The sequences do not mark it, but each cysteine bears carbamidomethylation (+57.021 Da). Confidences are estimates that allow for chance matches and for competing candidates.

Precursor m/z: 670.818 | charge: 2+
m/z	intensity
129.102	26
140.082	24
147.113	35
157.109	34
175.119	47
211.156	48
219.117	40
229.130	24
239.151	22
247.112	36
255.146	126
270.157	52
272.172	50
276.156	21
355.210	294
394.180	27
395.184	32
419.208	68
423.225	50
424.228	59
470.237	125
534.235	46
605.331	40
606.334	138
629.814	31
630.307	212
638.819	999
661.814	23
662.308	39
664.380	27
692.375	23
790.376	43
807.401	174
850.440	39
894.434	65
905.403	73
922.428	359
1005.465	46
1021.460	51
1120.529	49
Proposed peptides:
1. RVYSSVDDM[Oxidation]PR (confidence 0.99)
Modifications: oxidation on M9 | Formula: C55H89N17O20S | Calculated mass: 1339.6190 Da | Intensity explained: 75% | Bonds covered: 5 of 10 | Protein match: Small ribosomal subunit protein uS8 (rpsH, Q8RIH0) | Protein positions: 86-96 | Protein's organism: Fusobacterium nucleatum | Neutral mass: 1339.621 Da | Order not shown by the fragments: R1-V6
Peaks accounted for: 157.109 y1-H2O, 175.119 y1, 239.151 b2-NH3, 255.146 y2-NH3, 272.172 y2, 355.210 y3-CH4SO, 419.208 y3, 470.237 y4-CH4SO, 534.235 y4, 638.819 prec-CH4SO²⁺, 661.814 prec-H2O²⁺, 662.308 prec-NH3²⁺, 664.380 a6, 692.375 b6, 790.376 b7-NH3, 807.401 b7, 894.434 a8, 905.403 b8-NH3, 922.428 b8, 1005.465 b9-CH4SO, 1021.460 y9-CH4SO, 1120.529 y10-CH4SO

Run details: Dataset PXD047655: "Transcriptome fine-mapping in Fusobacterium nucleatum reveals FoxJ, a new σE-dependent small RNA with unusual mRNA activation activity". The analysed material came from Fusobacterium nucleatum subsp. nucleatum ATCC 23726. The study maps transcript 5' and 3' ends in Fusobacterium nucleatum and characterises FoxJ, a sigma E-dependent small RNA. Proteomics compared cells overexpressing FoxJ from a plasmid with empty-plasmid controls, by analysis of an excised SDS gel band and by label-free total proteome analysis. Proteins were proteolysed with trypsin. Acquired on Orbitrap Fusion with HCD.